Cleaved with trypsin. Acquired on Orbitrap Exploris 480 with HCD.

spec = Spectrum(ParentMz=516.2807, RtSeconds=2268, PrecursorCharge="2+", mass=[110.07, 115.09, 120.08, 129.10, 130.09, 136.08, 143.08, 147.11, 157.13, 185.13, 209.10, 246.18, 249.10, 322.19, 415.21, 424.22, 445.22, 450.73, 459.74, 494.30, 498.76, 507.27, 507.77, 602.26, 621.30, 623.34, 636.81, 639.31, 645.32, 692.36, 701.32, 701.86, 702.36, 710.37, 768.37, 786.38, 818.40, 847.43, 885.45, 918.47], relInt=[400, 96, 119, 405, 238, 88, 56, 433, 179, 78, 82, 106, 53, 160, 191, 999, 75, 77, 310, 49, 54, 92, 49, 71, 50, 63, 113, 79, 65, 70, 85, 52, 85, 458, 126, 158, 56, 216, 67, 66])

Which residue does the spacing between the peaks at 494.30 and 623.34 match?
The match is glutamate (E): gap 129.04, residue mass 129.04.

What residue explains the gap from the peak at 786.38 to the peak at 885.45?
The residue matching the gap of 99.07 is valine (V), residue mass 99.07.

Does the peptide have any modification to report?
No modifications to list.

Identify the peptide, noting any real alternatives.
LAHSETFVK (99%)

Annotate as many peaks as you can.
imm H: 110.07
imm F: 120.08
y1-H2O: 129.10
y1-NH3: 130.09
y1: 147.11
a2: 157.13
b2: 185.13
int(AH): 209.10
y2: 246.18
b3: 322.19
y7-H2O++: 415.21
y7++: 424.22
y8-H2O++: 450.73
y8++: 459.74
y4: 494.30
precursor-H2O++: 507.27
precursor-NH3++: 507.77
b6-H2O: 621.30
y5: 623.34
b6: 639.31
y6-H2O: 692.36
y6: 710.37
b7-H2O: 768.37
b7: 786.38
y7: 847.43
b8: 885.45
y8: 918.47

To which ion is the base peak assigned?
The ion y7++ accounts for m/z 424.22: the last 7 residues (HSETFVK), charge 2+.